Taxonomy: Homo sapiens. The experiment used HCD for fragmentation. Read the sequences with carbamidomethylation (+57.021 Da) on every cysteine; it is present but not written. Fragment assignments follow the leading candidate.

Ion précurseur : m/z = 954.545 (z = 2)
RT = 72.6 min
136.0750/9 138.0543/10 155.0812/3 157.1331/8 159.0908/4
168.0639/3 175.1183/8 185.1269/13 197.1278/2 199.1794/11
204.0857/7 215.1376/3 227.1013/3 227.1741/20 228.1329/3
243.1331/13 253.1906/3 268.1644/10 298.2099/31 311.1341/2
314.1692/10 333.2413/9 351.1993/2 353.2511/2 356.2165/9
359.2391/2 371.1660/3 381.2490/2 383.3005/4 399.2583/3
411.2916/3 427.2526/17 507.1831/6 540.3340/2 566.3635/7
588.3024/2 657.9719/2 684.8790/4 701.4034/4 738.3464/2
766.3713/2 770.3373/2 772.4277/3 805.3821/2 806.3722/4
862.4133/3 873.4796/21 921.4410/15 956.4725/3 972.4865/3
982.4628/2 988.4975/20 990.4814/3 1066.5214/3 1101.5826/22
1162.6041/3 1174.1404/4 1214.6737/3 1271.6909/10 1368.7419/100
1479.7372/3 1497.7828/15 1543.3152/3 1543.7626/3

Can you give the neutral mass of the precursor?
By the relation M = (m/z − 1.00728) × 2, M is 1907.075 Da.

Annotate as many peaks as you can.
155.08 int(PG), 157.13 int(LA-CO), 175.12 y1, 185.13 int(LA), 199.18 a2, 215.14 int(LE-CO), 227.10 int(EP), 227.17 b2, 243.13 int(LE), 268.16 int(PGI), 298.21 b3, 314.17 int(ALE), 359.24 y3, 381.25 int(PGIL), 383.30 a4, 411.29 b4, 427.25 int(LALE), 540.33 b5, 684.88 y13++, 701.40 y6, 772.43 y7, 873.48 y8, 988.50 y9, 1101.58 y10, 1214.67 y11, 1271.69 y12, 1368.74 y13, 1497.78 y14

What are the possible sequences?
#1 LLALEPGILDTANVEALR 0.99